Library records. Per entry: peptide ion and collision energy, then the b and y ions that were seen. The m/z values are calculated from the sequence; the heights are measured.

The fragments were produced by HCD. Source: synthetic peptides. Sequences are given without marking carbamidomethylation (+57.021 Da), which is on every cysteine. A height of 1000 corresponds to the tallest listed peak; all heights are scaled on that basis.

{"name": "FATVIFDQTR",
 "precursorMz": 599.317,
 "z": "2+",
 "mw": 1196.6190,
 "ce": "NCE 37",
 "productMz": [175.119,219.113,276.167,320.160,333.664,390.206,404.225,419.229,519.252,666.321,779.405,878.473,979.521,1050.558],
 "height": [148,416,53,233,2,8,506,19,215,820,1000,286,326,78],
 "annotation": ["y1","b2","y2","b3","y5++","y6++","y3","b4","y4","y5","y6","y7","y8","y9"]}

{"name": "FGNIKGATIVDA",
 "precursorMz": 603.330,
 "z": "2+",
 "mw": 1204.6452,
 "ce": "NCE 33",
 "productMz": [205.082,319.140,432.224,451.758,558.806,589.319,688.378,774.436,789.425,902.509,1001.563],
 "height": [1000,339,197,131,131,161,264,136,804,789,278],
 "annotation": ["y2","b3","b4","b9++","b11++","y6","b7","y8","b8","b9","y10"]}

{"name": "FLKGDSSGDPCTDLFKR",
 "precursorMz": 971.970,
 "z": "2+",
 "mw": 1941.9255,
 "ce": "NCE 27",
 "productMz": [175.119,261.160,303.214,389.255,446.276,450.282,561.303,563.366,648.335,678.393,735.367,777.846,779.441,841.894,898.436,907.416,1036.524,1151.551,1208.573,1265.547,1295.605,1380.574,1382.637,1497.664,1554.685,1640.726,1682.780,1768.821],
 "height": [139,41,33,36,49,34,166,160,44,26,40,48,21,521,61,759,1000,21,88,12,61,72,136,40,178,15,21,36],
 "annotation": ["y1","b2","y2","b3","b4","y3","b5","y4","b6","y5","b7","y14++","y6","y15++","y16++","b9","y8","y9","y10","b12","y11","b13","y12","y13","y14","b15","y15","b16"]}

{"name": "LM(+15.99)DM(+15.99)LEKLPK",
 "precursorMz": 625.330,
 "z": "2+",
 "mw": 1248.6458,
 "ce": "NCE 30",
 "productMz": [147.113,244.166,261.127,357.250,376.154,437.757,485.345,495.270,503.751,523.189,552.277,568.788,614.387,636.273,727.471,765.316,874.507,893.411,989.534,1006.495,1136.569],
 "height": [122,1000,143,132,139,20,143,120,17,52,40,273,104,33,107,74,75,87,357,259,17],
 "annotation": ["y1","y2","b2","y3","b3","y7++","y4","y8++","b8++","b4","b9++","y9++","y5","b5","y6","b6","y7","b7","y8","b8","y9"]}

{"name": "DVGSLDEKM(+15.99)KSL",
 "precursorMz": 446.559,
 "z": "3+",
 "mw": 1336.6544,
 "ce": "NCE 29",
 "productMz": [132.102,215.103,219.134,272.124,311.683,347.229,376.205,433.718,490.260,494.264,533.776,562.287,611.821,622.359,751.402,866.429,979.513],
 "height": [53,189,117,14,6,35,46,74,112,32,85,1000,7,37,42,75,12],
 "annotation": ["y1","b2","y2","b3","y5++","y3","y6++","y7++","y8++","y4","y9++","y10++","y11++","y5","y6","y7","y8"]}

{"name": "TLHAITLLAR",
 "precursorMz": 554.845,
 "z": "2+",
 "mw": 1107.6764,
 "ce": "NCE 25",
 "productMz": [175.119,215.139,246.156,352.198,359.240,423.235,447.780,472.324,504.322,536.319,573.372,686.456,757.493,894.552],
 "height": [50,26,5,186,9,80,1000,18,42,38,105,146,264,85],
 "annotation": ["y1","b2","y2","b3","y3","b4","y8++","y4","y9++","b5","y5","y6","y7","y8"]}

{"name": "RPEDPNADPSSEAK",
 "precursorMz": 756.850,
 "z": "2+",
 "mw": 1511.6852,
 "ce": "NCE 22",
 "productMz": [147.113,218.150,254.161,383.204,434.225,498.231,521.257,618.309,648.279,683.797,709.326,733.336,780.363,895.390,1015.469,1130.496,1259.539,1295.550,1366.587],
 "height": [46,152,92,51,19,659,9,1000,38,52,15,34,37,920,520,20,45,104,53],
 "annotation": ["y1","y2","b2","b3","y4","b4","y5","y6","b12++","b13++","b6","y7","b7","b8","y10","y11","y12","b12","b13"]}

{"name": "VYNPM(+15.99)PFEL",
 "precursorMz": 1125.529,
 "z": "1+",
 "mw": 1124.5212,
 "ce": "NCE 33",
 "productMz": [261.145,263.139,377.182,408.213,474.235,505.266,621.270,652.301,749.354],
 "height": [74,118,245,86,163,1000,84,63,349],
 "annotation": ["y2","b2","b3","y3","b4","y4","b5","y5","y6"]}